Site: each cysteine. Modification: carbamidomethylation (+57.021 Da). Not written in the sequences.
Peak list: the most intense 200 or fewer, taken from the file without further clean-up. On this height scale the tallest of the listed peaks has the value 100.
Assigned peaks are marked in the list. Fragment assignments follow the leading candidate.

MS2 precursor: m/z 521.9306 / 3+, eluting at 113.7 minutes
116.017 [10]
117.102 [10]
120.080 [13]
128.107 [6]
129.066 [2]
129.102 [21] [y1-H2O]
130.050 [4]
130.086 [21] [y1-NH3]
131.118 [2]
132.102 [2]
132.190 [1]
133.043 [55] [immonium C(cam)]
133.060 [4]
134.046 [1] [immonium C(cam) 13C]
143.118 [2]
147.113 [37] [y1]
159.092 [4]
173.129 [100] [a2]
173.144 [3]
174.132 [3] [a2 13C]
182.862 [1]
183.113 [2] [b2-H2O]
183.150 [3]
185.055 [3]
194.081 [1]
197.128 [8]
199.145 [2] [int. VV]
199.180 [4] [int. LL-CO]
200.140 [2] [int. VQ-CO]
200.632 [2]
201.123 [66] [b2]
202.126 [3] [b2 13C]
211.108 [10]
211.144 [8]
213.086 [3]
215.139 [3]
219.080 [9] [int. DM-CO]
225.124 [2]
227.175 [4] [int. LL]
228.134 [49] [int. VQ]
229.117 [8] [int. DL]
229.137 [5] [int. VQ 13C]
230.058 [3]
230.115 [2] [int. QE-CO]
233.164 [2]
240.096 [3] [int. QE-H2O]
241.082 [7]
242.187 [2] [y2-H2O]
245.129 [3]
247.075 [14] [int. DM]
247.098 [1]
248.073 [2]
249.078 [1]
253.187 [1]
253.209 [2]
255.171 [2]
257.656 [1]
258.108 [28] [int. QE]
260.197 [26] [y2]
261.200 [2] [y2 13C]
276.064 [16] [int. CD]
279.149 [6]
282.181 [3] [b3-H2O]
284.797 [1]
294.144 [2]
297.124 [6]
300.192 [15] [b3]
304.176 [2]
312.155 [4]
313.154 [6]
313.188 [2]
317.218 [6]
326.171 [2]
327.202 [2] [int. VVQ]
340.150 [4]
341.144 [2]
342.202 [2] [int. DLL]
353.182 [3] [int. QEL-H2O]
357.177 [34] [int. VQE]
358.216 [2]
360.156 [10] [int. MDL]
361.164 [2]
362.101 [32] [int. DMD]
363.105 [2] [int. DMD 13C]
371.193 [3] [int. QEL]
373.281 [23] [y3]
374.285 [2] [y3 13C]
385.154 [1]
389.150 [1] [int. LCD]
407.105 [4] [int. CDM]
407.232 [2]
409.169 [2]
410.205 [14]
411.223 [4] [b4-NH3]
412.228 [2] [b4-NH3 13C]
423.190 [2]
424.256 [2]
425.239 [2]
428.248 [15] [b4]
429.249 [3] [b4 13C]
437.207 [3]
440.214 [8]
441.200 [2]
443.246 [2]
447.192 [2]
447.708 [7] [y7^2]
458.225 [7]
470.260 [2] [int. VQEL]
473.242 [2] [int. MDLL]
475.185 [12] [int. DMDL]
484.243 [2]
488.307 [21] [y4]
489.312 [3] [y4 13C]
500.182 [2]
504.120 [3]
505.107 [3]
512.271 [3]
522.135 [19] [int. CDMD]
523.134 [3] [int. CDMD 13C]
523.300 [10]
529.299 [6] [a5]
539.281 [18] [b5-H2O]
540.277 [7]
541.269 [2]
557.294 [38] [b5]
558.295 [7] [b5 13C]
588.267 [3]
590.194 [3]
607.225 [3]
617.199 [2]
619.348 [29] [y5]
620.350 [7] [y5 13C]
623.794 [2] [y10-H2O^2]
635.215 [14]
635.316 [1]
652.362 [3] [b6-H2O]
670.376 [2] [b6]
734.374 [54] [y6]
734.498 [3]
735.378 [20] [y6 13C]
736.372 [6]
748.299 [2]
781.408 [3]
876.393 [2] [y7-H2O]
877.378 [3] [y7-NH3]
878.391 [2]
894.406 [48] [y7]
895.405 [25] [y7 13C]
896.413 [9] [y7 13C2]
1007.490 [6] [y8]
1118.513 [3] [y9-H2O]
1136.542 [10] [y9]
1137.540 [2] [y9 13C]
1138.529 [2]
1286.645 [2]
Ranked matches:
- TVVQELCDMDLLK | 0.99
Chemical formula: C66H114N16O23S2; Monoisotopic mass: 1562.7684 Da; Matched intensity: 77%; Bonds covered: 11 of 12; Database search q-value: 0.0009; Protein: Vitellogenin (NEMVEDRAFT_v1g205229, A7S177); Species: Nematostella vectensis; Neutral mass: 1562.770 Da

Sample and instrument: Organism: Nematostella vectensis. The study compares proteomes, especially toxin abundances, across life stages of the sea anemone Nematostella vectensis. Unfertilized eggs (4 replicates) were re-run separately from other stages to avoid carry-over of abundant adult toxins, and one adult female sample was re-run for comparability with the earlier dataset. The protein sample was treated with trypsin for digestion. The measurements used Q Exactive as the mass spectrometer and HCD for fragmentation.